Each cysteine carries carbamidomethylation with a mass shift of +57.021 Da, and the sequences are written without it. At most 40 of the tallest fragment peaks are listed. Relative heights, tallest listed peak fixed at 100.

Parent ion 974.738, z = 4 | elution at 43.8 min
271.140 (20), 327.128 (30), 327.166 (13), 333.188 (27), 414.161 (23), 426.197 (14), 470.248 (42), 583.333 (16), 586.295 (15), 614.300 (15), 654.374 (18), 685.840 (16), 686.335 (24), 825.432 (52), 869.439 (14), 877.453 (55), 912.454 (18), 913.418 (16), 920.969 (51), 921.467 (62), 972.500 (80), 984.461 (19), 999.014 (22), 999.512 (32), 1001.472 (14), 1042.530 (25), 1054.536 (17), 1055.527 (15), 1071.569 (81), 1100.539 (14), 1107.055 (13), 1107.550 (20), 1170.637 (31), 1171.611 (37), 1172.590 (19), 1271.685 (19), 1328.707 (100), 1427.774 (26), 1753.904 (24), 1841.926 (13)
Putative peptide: NTTPTQMGVAVAQAALQESGVSPNDVGTVVFGNAIHSAR at M+1, moderate, 70% or NTTPTQMGVAVAQAALQ(deam)ESGVSPNDVGTVVFGNAIHSAR, very weak, 10% or NTTPTQMGVAVAQ(deam)AALQESGVSPNDVGTVVFGNAIHSAR, very weak, 5%
Deamidation and a 13C precursor both add about 1 Da.
Organism: Trichuris suis | Neutral mass: 3894.923 Da (M+1 peak)
Explained peaks (first sequence):
| m/z | ion |
|---|---|
| 333.19 | y3+ |
| 470.25 | y4+ |
| 583.33 | y5+ |
| 654.37 | y6+ |
| 825.43 | y8+ |
| 972.50 | y9+ |
| 1071.57 | y10+ |
| 1170.64 | y11+ |
| 1271.69 | y12+ |
| 1328.71 | y13+ |
| 1427.77 | y14+ |
| 1753.90 | y17+ |
| 877.45 | y17++ |
| 920.97 | y18++ |
| 999.01 | y20++ |
| 1042.53 | y21++ |
| 1107.06 | y22++ |
| 1001.47 | b10+ |
| 1100.54 | b11+ |
| 1054.54 | y10-NH3+ |
| 912.45 | y18-NH3++ |
| 271.14 | internal AQA |
| 327.13 | internal PND |
| 327.17 | internal PTQ |
| 414.16 | internal SPND |
| 426.20 | internal PNDV |
| 614.30 | internal PTQMGV |
| 921.47 | y18++ isotope |
| 999.51 | y20++ isotope |
| 1107.55 | y22++ isotope |

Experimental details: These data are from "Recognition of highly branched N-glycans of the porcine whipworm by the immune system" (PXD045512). Sample origin: Trichuris suis. Digest: trypsin. MS instrument: Q Exactive.